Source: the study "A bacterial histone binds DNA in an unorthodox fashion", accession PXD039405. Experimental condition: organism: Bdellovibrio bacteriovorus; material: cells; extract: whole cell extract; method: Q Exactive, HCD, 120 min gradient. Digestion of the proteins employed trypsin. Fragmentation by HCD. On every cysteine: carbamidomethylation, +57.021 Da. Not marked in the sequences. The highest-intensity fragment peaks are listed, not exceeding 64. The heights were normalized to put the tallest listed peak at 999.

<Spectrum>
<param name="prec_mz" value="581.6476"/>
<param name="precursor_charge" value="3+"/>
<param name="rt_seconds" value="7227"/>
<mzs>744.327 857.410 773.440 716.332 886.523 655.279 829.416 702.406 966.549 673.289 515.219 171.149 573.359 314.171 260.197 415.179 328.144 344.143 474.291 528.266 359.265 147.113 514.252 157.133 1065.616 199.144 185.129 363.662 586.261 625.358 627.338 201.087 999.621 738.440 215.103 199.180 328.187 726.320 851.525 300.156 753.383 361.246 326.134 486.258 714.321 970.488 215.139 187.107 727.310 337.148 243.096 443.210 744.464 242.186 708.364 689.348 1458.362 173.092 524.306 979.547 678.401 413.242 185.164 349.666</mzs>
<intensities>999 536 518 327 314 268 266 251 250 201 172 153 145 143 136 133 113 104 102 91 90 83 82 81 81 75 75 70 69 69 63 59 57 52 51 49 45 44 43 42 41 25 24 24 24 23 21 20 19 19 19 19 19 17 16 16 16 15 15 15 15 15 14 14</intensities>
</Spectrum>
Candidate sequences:
* REGGDASAILAEVDVLK, high, 99%
Modified residues: none
Calculated monoisotopic mass: 1741.9210 Da
Mass error: -0.0 ppm
Share of listed intensity explained: 80%
Protein match: Serine--tRNA ligase (serS, Q6MRK1)
Protein's organism: Bdellovibrio bacteriovorus
Observed mass: 1741.921 Da
Order not shown by the fragments: R1-D5
Peak annotations:
y1+	147.113
int. AI-CO	157.133
int. AE-CO	173.092
int. AI	185.129
int. VD-CO	187.107
int. AE	201.087
int. VD	215.103
y2-H2O+	242.186
y2+	260.197
int. AEV	300.156
int. LAE	314.171
int. EVD-H2O	326.134
b7-H2O++	328.144
int. DVL	328.187
b7++	337.148
int. EVD	344.143
y3+	359.265
b8-H2O++	363.662
int. LAEV	413.242
int. AEVD	415.179
int. EVDV	443.210
y4+	474.291
b5+	515.219
y5+	573.359
b6+	586.261
b7-H2O+	655.279
b7+	673.289
y6+	702.406
a8+	716.332
b8-H2O+	726.320
b8+	744.327
y7+	773.440
a9+	829.416
b9+	857.410
y8+	886.523
b10+	970.488